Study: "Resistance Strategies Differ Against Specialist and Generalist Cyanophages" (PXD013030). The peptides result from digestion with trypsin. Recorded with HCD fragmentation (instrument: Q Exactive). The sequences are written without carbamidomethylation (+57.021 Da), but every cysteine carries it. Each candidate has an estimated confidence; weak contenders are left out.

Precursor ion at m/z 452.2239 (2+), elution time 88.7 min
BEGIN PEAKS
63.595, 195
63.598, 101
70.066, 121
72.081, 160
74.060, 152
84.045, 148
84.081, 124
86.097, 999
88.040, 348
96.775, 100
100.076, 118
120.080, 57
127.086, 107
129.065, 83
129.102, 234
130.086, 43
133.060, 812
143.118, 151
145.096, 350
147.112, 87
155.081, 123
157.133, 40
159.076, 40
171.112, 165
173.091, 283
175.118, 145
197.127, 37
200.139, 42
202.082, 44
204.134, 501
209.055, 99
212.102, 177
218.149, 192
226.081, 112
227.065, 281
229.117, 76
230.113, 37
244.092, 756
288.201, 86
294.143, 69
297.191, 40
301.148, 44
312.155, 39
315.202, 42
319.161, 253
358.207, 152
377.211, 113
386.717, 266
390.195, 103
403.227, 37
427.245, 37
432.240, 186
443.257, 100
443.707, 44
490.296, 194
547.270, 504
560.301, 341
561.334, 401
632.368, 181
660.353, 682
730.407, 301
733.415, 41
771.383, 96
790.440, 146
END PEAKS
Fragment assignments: 147.112 y1 +K, 204.134 y2 +G, 319.161 y3 +D, 432.240 y4 +L, 547.270 y5 +D, 660.353 y6 +I, 244.092 b2 +DQ, 129.102 y1-H2O, 130.086 y1-NH3, 301.148 y3-H2O, 771.383 y7-NH3, 226.081 b2-H2O, 227.065 b2-NH3, 88.040 a1, 443.707 parent-NH3 2+, 229.117 int. ID, 84.045 immonium Q-NH3, 84.081 immonium K-NH3, 86.097 immonium L/I
Peptide: DQIDLDGK (99%)
Modified residues: none; Elemental formula: C37H62N10O16; Theoretical neutral mass: 902.4345 Da; Explained intensity: 45%; Bond coverage: 6 of 7; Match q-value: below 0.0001; Measured neutral mass: 902.433 Da
Probable co-eluting peptide: LGTAALTTR (2+), giving 171.112 b2, 175.118 y1, 377.211 y3, 490.296 y4, 561.334 y5, 632.368 y6, 733.415 y7, 790.440 y8